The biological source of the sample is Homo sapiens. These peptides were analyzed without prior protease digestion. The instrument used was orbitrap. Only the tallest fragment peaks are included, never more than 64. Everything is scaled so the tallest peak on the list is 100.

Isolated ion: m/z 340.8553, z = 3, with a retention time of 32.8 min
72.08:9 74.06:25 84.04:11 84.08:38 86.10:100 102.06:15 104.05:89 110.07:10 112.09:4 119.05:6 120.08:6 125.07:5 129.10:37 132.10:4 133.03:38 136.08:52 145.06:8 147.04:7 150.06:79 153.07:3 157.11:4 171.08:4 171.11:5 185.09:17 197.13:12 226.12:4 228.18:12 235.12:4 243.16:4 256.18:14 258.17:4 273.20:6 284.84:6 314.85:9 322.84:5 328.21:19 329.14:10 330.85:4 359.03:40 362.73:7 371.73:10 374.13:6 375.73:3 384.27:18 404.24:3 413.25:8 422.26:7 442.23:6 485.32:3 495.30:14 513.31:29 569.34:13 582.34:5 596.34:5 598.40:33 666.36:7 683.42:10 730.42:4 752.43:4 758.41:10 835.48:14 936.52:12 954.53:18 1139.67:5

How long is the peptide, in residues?
It has 9 residues.

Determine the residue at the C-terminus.
Methionine, symbol M.

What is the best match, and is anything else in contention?
RVKEIGSTM (confident)

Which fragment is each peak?
- 150.06: y1 +M
- 256.18: b2 +RV
- 384.27: b3 +K
- 513.31: b4 +E
- 683.42: b6 +IG
- 120.08: b2-17^2
- 495.30: b4-18
- 752.43: b7-18
- 228.18: a2
- 485.32: a4
- 72.08: imm. V
- 74.06: imm. T
- 84.04: imm. E-18
- 84.08: imm. K-17
- 86.10: imm. L/I
- 102.06: imm. E
- 104.05: imm. M
- 112.09: imm. R-17

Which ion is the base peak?
The ion observed at m/z 86.10 is imm. L/I. It represents the immonium ion of leucine or isoleucine.

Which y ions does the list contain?
y1.